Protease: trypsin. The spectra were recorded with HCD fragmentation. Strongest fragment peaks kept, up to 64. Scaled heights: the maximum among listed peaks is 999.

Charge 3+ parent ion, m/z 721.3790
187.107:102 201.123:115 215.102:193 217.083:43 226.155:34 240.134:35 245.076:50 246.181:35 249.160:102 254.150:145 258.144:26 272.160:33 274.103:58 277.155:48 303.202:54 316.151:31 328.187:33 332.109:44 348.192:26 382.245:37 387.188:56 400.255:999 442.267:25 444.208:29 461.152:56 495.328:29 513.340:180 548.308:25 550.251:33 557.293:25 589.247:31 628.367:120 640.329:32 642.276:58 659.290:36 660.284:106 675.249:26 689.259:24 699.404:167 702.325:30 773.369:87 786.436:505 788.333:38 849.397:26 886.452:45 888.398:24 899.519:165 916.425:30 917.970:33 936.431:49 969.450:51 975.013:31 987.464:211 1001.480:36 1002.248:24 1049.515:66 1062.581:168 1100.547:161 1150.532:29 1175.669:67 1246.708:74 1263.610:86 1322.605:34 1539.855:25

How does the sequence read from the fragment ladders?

A precursor at m/z 721.3790 with charge 3+ means a neutral mass of 2161.115 Da.

y series, C-terminal end first, starting from the mass of water plus a proton (19.018):
y2 246.181: +227.163 = a gap, perhaps K + V
y3 303.202: +57.021 = G
y4 400.255: +97.053 = P
y5 513.340: +113.085 = L/I
y6 628.367: +115.027 = D
y7 699.404: +71.037 = A
y8 786.436: +87.032 = S
y9 899.519: +113.083 = L/I
y10 1062.581: +163.062 = Y
y11 1175.669: +113.088 = L/I
y12 1246.708: +71.039 = A
What remains between the final y ion and the whole peptide (MH+)? 915.41 = residues not identified by this step

Reading from the N-terminal end, the b series starts at a proton (1.007):
b2 215.102: +214.095 = a gap, perhaps D + V
b3 328.187: +113.085 = L/I
b? 659.290: +331.103 = residues not identified by this step
b? 788.333: +129.043 = E
b? 916.425: +128.092 = K
b? 987.464: +71.039 = A
b? 1100.547: +113.083 = L/I
b? 1263.610: +163.063 = Y

These steps get as far as (214.095 Da)L(331.103 Da)EKALYLSADLPG(227.163 Da), leaving the gaps open. L stands for leucine or isoleucine, which have the same mass.

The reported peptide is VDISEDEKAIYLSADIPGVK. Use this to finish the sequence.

214.095 Da is VD, whose residues add up to 214.095.
331.103 Da is SED, whose residues add up to 331.102.
227.163 Da is VK, whose residues add up to 227.163.
The whole peptide comes to 2161.115 Da, against 2161.115 measured.

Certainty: almost certain, 99%
What each peak is: {"400.26": "y4", "786.44": "y8", "987.46": "b9", "215.10": "b2", "513.34": "y5", "1062.58": "y10", "699.40": "y7", "899.52": "y9", "1100.55": "b10", "254.15": "int PGV", "628.37": "y6", "201.12": "int IS", "187.11": "a2", "249.16": "int IY-CO", "1263.61": "b11", "1246.71": "y12", "1175.67": "y11", "274.10": "int SAD", "387.19": "int LSAD", "461.15": "int SEDE", "303.20": "y3", "969.45": "b9-H2O", "245.08": "int ED", "277.16": "int IY", "332.11": "int SED", "217.08": "int SE", "788.33": "b7", "382.25": "y4-H2O", "659.29": "b6", "246.18": "y2", "240.13": "int EK-H2O", "328.19": "b3", "272.16": "int LSA", "917.97": "y17 2+", "316.15": "int DIS", "916.43": "b8", "444.21": "int DEKA", "348.19": "int AIY", "258.14": "int EK", "442.27": "int EKAI"}